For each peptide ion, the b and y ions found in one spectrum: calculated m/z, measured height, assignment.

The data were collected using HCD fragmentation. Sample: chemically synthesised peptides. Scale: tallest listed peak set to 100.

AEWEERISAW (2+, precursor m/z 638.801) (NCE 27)
201.09: 49% [b2];
205.10: 100% [y1];
276.13: 44% [y2];
363.17: 7% [y3];
387.17: 12% [b3];
457.72: 1% [b7^2];
476.25: 4% [y4];
501.24: 5% [b8^2];
536.76: 3% [b9^2];
538.76: 62% [y8^2];
603.28: 2% [y9^2];
632.35: 17% [y5];
645.25: 1% [b5];
761.39: 48% [y6];
801.35: 19% [b6];
890.44: 67% [y7];
914.44: 22% [b7];
1001.47: 38% [b8];
1072.51: 71% [b9];
1076.52: 85% [y8];
1205.56: 1% [y9]

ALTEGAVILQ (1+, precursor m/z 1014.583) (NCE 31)
147.08: 18% [y1];
185.13: 5% [b2];
260.16: 30% [y2];
286.18: 13% [b3];
472.24: 14% [b5];
543.28: 97% [b6];
642.35: 100% [b7];
755.43: 32% [b8]

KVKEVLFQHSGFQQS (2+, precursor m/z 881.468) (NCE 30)
228.17: 31% [b2];
234.11: 28% [y2];
356.27: 21% [b3];
362.17: 12% [y3];
485.31: 19% [b4];
584.38: 33% [b5];
653.29: 19% [y6];
697.46: 60% [b6];
700.89: 28% [b12^2];
764.92: 86% [b13^2];
767.89: 48% [y13^2];
790.35: 65% [y7];
817.42: 12% [y14^2];
828.95: 100% [b14^2];
844.53: 33% [b7];
918.41: 19% [y8];
972.59: 29% [b8];
1065.47: 47% [y9];
1109.65: 22% [b9];
1178.56: 48% [y10];
1277.63: 22% [y11];
1400.77: 21% [b12]

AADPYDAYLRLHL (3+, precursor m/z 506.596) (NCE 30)
132.10: 2% [y1];
143.08: 43% [b2];
258.11: 24% [b3];
269.16: 11% [y2];
382.24: 3% [y3];
407.75: 2% [y6^2];
443.27: 7% [y7^2];
500.78: 12% [y8^2];
538.35: 8% [y4];
582.31: 24% [y9^2];
630.84: 100% [y10^2];
651.43: 12% [y5];
688.35: 35% [y11^2];
723.87: 6% [y12^2];
814.49: 13% [y6];
885.53: 17% [y7];
1000.56: 25% [y8];
1163.62: 10% [y9]

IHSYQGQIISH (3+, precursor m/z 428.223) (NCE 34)
156.08: 100% [y1];
178.60: 1% [y3^2];
235.14: 2% [y4^2];
243.11: 78% [y2];
251.15: 41% [b2];
299.17: 5% [y5^2];
315.16: 2% [b5^2];
338.18: 28% [b3];
343.67: 2% [b6^2];
356.19: 30% [y3];
469.28: 15% [y4];
473.24: 5% [y8^2];
501.25: 9% [b4];
597.34: 2% [y5];
629.30: 7% [b5];
654.36: 5% [y6];
686.33: 7% [b6];
814.38: 4% [b7]

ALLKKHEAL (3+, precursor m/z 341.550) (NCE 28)
132.10: 31% [y1];
185.13: 22% [b2];
203.14: 14% [y2];
332.18: 1% [y3];
346.23: 1% [b6^2];
363.22: 35% [y6^2];
410.76: 31% [b7^2];
419.76: 100% [y7^2];
446.27: 7% [b8^2];
469.24: 19% [y4];
476.30: 37% [y8^2];
597.34: 22% [y5];
725.43: 29% [y6];
820.50: 2% [b7];
838.51: 5% [y7]

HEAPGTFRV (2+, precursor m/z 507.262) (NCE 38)
118.09: 2% [y1];
267.11: 100% [b2];
274.19: 3% [y2];
338.15: 14% [b3];
338.69: 3% [y6^2];
421.26: 3% [y3];
448.72: 2% [b8^2];
522.30: 2% [y4];
579.32: 7% [y5];
593.27: 2% [b6];
676.38: 68% [y6];
747.41: 84% [y7];
876.46: 47% [y8]

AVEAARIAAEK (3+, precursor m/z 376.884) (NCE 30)
147.11: 41% [y1];
171.11: 24% [b2];
276.16: 10% [y2];
300.16: 1% [b3];
347.19: 9% [y3];
379.73: 5% [y7^2];
415.25: 33% [y8^2];
418.23: 6% [y4];
479.77: 100% [y9^2];
529.30: 16% [y10^2];
531.31: 3% [y5];
687.41: 2% [y6];
711.41: 1% [b7];
758.45: 6% [y7];
782.45: 2% [b8];
829.49: 8% [y8];
958.53: 2% [y9]

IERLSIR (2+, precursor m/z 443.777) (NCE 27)
175.12: 82% [y1];
243.13: 18% [b2];
288.20: 5% [y2];
322.71: 100% [y5^2];
375.24: 12% [y3];
387.24: 12% [y6^2];
399.24: 16% [b3];
488.32: 34% [y4];
512.32: 5% [b4];
599.35: 20% [b5];
712.44: 45% [b6]